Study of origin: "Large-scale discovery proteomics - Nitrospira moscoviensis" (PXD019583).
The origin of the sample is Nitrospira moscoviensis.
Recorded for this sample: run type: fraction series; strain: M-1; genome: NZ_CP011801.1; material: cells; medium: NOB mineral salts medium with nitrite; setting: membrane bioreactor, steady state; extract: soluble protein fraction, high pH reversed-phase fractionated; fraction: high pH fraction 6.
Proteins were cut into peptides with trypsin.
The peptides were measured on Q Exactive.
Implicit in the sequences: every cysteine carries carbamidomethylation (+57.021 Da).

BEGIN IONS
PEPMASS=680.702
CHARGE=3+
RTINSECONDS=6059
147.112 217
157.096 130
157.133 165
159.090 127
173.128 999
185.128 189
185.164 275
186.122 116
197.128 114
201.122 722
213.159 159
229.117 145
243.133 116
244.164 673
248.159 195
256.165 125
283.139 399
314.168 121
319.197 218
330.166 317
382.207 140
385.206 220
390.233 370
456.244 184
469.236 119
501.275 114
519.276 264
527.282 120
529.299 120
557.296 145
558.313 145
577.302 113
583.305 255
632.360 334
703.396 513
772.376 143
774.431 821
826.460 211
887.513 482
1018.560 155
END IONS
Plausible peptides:
  TVELNQSPANVLAAIEAATK | 99%
Calculated mass: 2039.0899 Da | Intensity explained: 77% | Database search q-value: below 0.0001 | Species: Nitrospira moscoviensis | Neutral mass: 2039.084 Da | Stretches of unproven order: T1-V2, L4-N5, Q6-S7, P8-V11
Peak identities:
147.112,y1+
157.133,internal LA-CO
173.128,a2+
185.128,internal LA
185.164,internal VL-CO
201.122,b2+
213.159,internal VL
229.117,internal VE
243.133,internal EL
248.159,y2+
256.165,internal LAA
283.139,internal PAN
314.168,internal AIE
319.197,y3+
330.166,b3+
382.207,internal PANV
385.206,internal AAIE
390.233,y4+
456.244,internal VELN
519.276,y5+
529.299,a5+
557.296,b5+
632.360,y6+
703.396,y7+
772.376,b7+
774.431,y8+
887.513,y9+